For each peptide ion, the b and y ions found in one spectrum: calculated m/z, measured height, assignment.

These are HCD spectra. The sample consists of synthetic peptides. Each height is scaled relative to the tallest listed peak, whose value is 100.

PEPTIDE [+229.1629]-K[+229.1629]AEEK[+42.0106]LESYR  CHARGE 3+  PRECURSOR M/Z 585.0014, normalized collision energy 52
175.119:100 y1; 294.218:13 b1++; 329.736:8 b2++; 338.182:12 y2; 394.258:26 b3++; 425.214:29 y3;
458.779:24 b4++; 543.832:19 b5++; 554.257:8 y4; 587.428:7 b1; 600.374:3 b6++; 658.465:3 b2;
667.341:6 y5; 787.508:4 b3; 837.446:6 y6; 916.550:5 b4; 966.489:3 y7; 1086.656:1 b5;
1095.532:1 y8; 1166.569:3 y9

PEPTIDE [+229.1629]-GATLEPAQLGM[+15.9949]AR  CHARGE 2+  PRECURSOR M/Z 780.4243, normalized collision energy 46
175.119:71 y1; 246.156:51 y2; 287.192:52 b1; 358.229:61 b2; 459.276:100 b3; 572.361:59 b4;
701.403:90 b5; 798.456:11 b6; 869.493:12 b7; 997.552:6 b8

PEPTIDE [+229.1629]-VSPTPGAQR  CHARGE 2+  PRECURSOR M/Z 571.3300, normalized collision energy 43
175.119:100 y1; 303.178:10 y2; 329.239:54 b1; 416.271:41 b2; 528.289:26 y5; 614.371:46 b4;
629.337:9 y6; 726.389:43 y7; 768.445:15 b6; 813.421:49 y8; 967.541:9 b8